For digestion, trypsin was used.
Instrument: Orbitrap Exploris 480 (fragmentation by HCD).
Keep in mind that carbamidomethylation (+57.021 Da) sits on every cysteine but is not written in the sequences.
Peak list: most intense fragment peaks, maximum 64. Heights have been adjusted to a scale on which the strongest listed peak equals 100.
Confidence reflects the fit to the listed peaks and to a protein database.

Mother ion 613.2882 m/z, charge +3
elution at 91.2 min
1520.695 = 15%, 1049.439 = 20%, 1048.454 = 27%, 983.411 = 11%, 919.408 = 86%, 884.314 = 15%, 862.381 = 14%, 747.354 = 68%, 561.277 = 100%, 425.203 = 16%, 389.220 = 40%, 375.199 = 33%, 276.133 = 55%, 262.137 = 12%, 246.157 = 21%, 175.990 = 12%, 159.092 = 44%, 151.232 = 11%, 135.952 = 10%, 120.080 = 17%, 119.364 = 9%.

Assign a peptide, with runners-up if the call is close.
FQILNSSEGDWWEAR (confidence 99%)

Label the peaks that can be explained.
120.080 = imm F; 159.092 = imm W; 246.157 = y2; 276.133 = b2; 375.199 = y3; 389.220 = b3; 561.277 = y4; 747.354 = y5; 862.381 = y6; 919.408 = y7; 1048.454 = y8